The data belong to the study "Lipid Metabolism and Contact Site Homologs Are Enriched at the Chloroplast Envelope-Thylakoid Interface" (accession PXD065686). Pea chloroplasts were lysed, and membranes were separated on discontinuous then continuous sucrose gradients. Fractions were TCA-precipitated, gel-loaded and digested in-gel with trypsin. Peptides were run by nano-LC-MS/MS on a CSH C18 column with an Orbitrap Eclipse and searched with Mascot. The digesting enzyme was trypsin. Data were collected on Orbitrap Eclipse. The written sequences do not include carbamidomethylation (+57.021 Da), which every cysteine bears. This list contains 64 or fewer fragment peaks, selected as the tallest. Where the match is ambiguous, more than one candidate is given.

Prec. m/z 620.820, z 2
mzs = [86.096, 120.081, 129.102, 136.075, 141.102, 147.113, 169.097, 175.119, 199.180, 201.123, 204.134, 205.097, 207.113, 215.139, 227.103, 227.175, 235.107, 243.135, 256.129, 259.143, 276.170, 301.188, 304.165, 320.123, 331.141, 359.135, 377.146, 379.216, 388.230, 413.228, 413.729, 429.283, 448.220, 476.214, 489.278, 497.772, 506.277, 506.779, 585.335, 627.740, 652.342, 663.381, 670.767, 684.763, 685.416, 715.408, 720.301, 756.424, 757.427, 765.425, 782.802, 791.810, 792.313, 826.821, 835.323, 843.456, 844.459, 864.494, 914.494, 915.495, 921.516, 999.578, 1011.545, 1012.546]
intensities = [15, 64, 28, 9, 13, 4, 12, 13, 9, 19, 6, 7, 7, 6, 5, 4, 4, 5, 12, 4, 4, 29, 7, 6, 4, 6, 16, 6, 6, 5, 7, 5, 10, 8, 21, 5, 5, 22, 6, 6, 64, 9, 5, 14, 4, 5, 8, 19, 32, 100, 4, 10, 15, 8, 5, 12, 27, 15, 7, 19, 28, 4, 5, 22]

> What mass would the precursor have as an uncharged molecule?
Take the m/z, subtract 1.00728, multiply what remains by 2, and you get 1239.625 Da.

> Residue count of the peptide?
The peptide is 12 residues long.

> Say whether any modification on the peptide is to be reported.
No, none.

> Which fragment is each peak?
- imm. L/I, 86.10
- imm. F, 120.08
- imm. Y, 136.08
- y1, 175.12
- int. FG, 205.10
- int. FGV, 304.17
- b3, 320.12
- b4-18, 359.14
- b4, 377.15
- y4, 388.23
- a5, 448.22
- b5, 476.21
- y5, 489.28
- y6, 652.34
- y7, 765.43
- y8, 864.49
- y9, 921.52

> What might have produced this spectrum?
GDFGVLYTAAAR
ID confidence: firm

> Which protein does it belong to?
Amine oxidase domain-containing protein (KIW84_040008, A0A9D4X8V3, Pisum sativum), residues 211 to 222.